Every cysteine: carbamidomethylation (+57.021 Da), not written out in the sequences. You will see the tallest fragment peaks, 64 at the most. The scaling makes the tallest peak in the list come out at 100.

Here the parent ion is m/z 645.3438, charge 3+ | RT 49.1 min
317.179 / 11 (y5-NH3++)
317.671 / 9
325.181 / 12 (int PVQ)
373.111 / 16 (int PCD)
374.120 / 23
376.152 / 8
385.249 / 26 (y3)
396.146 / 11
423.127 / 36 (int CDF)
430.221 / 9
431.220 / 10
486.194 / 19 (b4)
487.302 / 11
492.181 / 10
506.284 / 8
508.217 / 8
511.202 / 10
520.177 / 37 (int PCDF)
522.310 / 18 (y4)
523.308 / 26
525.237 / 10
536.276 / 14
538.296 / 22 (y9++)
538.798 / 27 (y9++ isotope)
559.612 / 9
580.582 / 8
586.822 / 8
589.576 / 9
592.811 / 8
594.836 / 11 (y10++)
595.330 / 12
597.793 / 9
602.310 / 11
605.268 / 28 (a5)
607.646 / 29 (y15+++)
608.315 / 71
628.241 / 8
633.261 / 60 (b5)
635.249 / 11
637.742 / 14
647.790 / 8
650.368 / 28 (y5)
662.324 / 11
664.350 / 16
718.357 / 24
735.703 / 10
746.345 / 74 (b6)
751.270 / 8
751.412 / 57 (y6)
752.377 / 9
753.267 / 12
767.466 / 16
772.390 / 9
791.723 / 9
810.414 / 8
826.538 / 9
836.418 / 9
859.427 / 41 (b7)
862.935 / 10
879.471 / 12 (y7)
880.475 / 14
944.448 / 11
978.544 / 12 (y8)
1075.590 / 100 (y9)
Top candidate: IPCDFLIPVQTQHPIR
Assignment confidence: near certain, 99%
Modifications: only the fixed ones; Theoretical neutral mass: 1933.0244 Da; Precursor mass error: -7.7 ppm; Bonds covered: 11 of 15; Measured neutral mass: 1933.010 Da; Termini: one end was not made by the enzyme; Stretches of unproven order: P2-D4, P14-R16

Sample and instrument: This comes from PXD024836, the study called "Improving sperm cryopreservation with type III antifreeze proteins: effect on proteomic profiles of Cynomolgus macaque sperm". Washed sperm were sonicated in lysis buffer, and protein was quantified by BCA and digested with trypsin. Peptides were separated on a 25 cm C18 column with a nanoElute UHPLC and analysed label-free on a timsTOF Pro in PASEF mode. Sample conditions: organism: Macaca fascicularis; material: sperm. The proteins had been digested by trypsin. Source instrument: timsTOF Pro.